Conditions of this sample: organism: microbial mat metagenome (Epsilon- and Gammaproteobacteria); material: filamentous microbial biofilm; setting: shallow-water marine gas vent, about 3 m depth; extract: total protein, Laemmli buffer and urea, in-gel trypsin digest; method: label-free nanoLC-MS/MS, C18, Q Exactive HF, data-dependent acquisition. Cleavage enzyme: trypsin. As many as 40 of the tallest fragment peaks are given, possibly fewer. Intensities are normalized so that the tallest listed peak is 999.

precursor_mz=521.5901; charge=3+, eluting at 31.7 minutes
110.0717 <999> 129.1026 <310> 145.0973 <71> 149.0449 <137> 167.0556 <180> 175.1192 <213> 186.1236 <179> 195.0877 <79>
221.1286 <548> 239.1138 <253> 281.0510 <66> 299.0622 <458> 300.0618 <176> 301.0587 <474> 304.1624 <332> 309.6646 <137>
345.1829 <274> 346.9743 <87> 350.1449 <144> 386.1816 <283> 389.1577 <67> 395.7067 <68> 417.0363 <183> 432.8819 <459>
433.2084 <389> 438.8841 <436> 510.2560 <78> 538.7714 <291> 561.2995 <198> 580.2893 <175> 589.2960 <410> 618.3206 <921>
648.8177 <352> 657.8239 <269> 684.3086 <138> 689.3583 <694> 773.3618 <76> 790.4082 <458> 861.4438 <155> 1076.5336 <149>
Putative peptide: TFHTGGTATAGKEER [0.99]
Elemental formula: C65H103N21O24
Theoretical neutral mass: 1561.7485 Da
Precursor error: -0.0 ppm
Explained intensity: 75%
Cleavages seen: 12 of 14
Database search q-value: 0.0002
Measured neutral mass: 1561.748 Da
What each peak is:
| m/z | ion |
|---|---|
| 175.1192 | y1+ |
| 304.1624 | y2+ |
| 433.2084 | y3+ |
| 561.2995 | y4+ |
| 618.3206 | y5+ |
| 309.6646 | y5++ |
| 689.3583 | y6+ |
| 345.1829 | y6++ |
| 790.4082 | y7+ |
| 395.7067 | y7++ |
| 861.4438 | y8+ |
| 510.2560 | y10++ |
| 1076.5336 | y11+ |
| 538.7714 | y11++ |
| 589.2960 | y12++ |
| 657.8239 | y13++ |
| 438.8841 | y13+++ |
| 386.1816 | b3+ |
| 773.3618 | b8+ |
| 580.2893 | y12-H2O++ |
| 648.8177 | y13-H2O++ |
| 684.3086 | b7-H2O+ |
| 221.1286 | a2+ |
| 186.1236 | internal GK |
| 239.1138 | internal HT |
| 110.0717 | imm(H) |